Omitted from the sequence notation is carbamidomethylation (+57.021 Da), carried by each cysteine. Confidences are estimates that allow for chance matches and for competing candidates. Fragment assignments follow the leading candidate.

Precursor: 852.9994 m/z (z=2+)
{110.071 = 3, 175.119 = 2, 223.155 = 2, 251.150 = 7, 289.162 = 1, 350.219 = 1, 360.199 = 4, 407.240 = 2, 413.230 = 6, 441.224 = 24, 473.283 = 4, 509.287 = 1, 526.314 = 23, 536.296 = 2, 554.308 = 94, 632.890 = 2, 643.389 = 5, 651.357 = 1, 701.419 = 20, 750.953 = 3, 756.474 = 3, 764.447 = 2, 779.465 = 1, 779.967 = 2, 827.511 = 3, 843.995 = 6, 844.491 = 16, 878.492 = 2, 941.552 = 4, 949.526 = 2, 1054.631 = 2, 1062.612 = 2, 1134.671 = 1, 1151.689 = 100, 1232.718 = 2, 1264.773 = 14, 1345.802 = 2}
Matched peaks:
y1+ 175.12
y2+ 289.16
y3+ 360.20
y4+ 473.28
y6+ 643.39
y7+ 756.47
y8+ 827.51
y9+ 941.55
y10+ 1054.63
y11+ 1151.69
y12+ 1264.77
y12++ 632.89
y13++ 701.42
y14++ 750.95
y15++ 779.47
b4+ 441.22
b5+ 554.31
b6+ 651.36
b7+ 764.45
b8+ 878.49
b9+ 949.53
b10+ 1062.61
b12+ 1232.72
b13+ 1345.80
y11-NH3+ 1134.67
b5-H2O+ 536.30
a4+ 413.23
a5+ 526.31
parent-H2O++ 844.00
parent-NH3++ 844.49
internal HL-CO 223.16
internal HL 251.15
internal VHL 350.22
internal GVHL 407.24
imm H 110.07
y15++ isotope 779.97
Assignment: FGVHLPLNALGIIANR [almost certain]
Formula: C79H129N23O19; Monoisotopic mass: 1703.9835 Da; Mass error: +0.4 ppm; Intensity explained: 100%; Measured neutral mass: 1703.984 Da

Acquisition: The data were collected using HCD fragmentation. Source: synthetic peptides.